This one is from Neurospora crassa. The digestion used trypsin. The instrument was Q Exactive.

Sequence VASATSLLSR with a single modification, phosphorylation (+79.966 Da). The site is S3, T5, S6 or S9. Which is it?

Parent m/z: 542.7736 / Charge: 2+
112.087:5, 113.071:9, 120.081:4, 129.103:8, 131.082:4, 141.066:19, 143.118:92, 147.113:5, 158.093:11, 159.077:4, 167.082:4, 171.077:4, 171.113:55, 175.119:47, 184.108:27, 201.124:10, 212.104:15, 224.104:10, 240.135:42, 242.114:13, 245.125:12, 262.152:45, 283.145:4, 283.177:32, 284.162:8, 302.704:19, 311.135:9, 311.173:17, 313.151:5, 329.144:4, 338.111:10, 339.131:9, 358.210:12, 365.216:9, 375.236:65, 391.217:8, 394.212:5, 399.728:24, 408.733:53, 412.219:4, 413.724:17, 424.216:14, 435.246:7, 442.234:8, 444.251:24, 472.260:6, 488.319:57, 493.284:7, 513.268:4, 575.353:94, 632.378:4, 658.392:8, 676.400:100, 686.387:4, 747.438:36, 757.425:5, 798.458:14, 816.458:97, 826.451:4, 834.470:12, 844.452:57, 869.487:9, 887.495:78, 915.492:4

The modified site is S3, giving VAS[Phospho]ATSLLSR. It is S3, and not T5, that fits b3 at 338.111, y6 at 676.400 and y7 at 747.438. S3 accounts for y5 at 575.353, y6 at 676.400 and y7 at 747.438, which S6 cannot do. Putting the modification on S3 matches y3 at 375.236, y5 at 575.353 and y6 at 676.400; putting it on S9 does not.

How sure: 0.99
Ions assigned: y6 (676.400) | y8-H3PO4 (816.458) | y5 (575.353) | a2 (143.118) | y9-H3PO4 (887.495) | y3 (375.236) | y4 (488.319) | b2 (171.113) | y8-H3PO4^2 (408.733) | y1 (175.119) | y2 (262.152) | b3-H3PO4 (240.135) | y7 (747.438) | y9-H3PO4^2 (444.251) | b4-H3PO4 (311.173) | y2-NH3 (245.125) | y3-NH3 (358.210) | y1-NH3 (158.093) | internal SL (201.124) | b3 (338.111) | y7-H2O^2 (365.216) | y6-H2O (658.392) | imm. R-NH3 (112.087) | b5-H3PO4 (412.219)